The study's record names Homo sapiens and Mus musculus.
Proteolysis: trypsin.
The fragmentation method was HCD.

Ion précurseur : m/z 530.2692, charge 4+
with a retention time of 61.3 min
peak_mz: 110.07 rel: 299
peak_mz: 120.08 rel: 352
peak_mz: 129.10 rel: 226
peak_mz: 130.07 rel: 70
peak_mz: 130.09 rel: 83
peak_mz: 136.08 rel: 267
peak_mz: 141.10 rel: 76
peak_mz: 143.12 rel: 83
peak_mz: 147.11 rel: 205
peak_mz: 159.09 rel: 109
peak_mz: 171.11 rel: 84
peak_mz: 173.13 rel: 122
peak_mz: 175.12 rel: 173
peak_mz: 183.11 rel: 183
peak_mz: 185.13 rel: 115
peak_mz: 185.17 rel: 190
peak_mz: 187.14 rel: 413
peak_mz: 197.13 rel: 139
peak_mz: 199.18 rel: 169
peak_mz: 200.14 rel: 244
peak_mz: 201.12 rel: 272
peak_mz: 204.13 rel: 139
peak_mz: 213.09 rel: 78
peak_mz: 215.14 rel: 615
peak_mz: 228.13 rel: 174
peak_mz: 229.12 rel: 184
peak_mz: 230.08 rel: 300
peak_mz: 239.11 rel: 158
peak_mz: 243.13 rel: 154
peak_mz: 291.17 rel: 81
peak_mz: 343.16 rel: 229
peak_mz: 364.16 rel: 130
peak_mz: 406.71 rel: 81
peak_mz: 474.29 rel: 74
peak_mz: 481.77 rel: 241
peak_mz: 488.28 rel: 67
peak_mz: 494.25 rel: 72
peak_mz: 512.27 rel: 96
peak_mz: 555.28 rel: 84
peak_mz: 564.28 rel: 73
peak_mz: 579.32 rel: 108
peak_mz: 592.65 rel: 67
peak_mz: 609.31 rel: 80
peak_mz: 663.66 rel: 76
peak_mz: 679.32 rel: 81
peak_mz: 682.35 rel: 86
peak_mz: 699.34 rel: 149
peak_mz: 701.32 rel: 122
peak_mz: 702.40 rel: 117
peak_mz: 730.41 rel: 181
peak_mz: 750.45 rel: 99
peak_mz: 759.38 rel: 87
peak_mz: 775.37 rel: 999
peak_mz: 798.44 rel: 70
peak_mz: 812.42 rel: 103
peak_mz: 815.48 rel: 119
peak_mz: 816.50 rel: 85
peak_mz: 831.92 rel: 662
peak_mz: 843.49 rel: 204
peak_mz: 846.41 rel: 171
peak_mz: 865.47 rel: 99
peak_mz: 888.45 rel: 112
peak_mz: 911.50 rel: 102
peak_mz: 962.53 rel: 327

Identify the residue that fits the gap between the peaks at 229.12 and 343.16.
That is a gap of 114.04, so it matches asparagine (N) (residue mass 114.04).

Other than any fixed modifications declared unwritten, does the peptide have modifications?
Yes, carbamidomethylation on C16.

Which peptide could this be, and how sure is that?
LDNLLGEVRDKWDTVC[+57.0215]GK
Match probability: 99%

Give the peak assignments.
| m/z | ion |
|---|---|
| 129.10 | y1-H2O |
| 130.09 | y1-NH3 |
| 147.11 | y1 |
| 159.09 | imm. W |
| 201.12 | a2 |
| 204.13 | y2 |
| 229.12 | b2 |
| 343.16 | b3 |
| 364.16 | y3 |
| 564.28 | y5 |
| 592.65 | y15+++ |
| 679.32 | y6 |
| 682.35 | y11++ |
| 775.37 | y13++ |
| 831.92 | y14++ |
| 888.45 | y15++ |

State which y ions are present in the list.
y1, y2, y3, y5, y6, y11, y13, y14 and y15.

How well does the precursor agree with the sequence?
m/z (calc) = 530.2717; error = -4.6 ppm.